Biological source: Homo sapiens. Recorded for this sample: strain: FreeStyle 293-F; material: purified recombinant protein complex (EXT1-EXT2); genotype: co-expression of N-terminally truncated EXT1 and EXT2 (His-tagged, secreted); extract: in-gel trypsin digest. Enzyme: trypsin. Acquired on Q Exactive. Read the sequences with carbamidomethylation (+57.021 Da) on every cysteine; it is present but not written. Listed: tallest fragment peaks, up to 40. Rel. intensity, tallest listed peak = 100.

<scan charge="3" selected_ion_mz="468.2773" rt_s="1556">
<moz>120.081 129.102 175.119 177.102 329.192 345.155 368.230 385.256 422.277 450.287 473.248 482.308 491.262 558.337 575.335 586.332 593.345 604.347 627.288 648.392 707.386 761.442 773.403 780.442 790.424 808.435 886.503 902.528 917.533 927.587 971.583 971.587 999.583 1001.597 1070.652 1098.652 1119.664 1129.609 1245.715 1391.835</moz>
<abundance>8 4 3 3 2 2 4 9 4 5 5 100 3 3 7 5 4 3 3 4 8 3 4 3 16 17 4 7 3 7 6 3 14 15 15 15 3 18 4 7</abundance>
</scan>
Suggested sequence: GFLKFNTIPPLR
Posterior probability: 0.99
Chemical formula: C68H107N17O15 | Error: -2.3 ppm | Explained intensity: 52% | Backbone bonds with an ion: 6 of 11 | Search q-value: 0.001 | Source protein: Exostosin-1 (EXT1, Q16394) | Protein positions: 249-260 | Taxon: Homo sapiens | Measured neutral mass: 1401.810 Da | Order taken from the database: G1-F5, P10-L11
Peak labels:
- 482.308: y4
- 808.435: b7
- 790.424: b7-H2O
- 385.256: y3
- 707.386: b6
- 120.081: imm F
- 575.335: b5-H2O
- 593.345: b5
- 368.230: y3-NH3
- 177.102: a2
- 175.119: y1
- 491.262: int(KFNT)
- 780.442: a7